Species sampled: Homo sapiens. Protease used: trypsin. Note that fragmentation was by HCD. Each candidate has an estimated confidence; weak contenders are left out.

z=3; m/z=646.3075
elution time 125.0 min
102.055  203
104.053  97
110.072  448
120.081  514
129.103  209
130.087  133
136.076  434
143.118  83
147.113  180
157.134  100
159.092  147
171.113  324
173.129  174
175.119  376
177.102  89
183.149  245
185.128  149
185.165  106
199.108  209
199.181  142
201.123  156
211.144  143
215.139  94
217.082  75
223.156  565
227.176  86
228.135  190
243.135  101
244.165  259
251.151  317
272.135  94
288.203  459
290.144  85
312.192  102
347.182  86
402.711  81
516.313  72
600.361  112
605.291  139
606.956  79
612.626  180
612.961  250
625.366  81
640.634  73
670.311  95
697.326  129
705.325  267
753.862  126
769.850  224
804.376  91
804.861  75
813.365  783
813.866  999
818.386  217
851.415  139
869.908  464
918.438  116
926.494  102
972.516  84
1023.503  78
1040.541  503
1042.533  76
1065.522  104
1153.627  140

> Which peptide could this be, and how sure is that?
TPLSEAEFEEIMNRN[+0.9840]R
Estimated confidence: good
Also possible: TPLSEAEFEEIMN[+0.9840]RNR (speculative)
The peaks do not settle the modification site.

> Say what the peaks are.
102.055 is imm E, 104.053 is imm M, 120.081 is imm F, 171.113 is a2, 175.119 is y1, 199.108 is b2, 272.135 is y4-NH3++, 290.144 is y2, 312.192 is b3, 402.711 is y6++, 605.291 is y9++, 612.626 is y15+++, 612.961 is y15+++ 13C, 640.634 is parent-NH3+++, 705.325 is y11++, 769.850 is y12++, 813.365 is y13++, 813.866 is y13++ 13C, 869.908 is y14++, 918.438 is y15++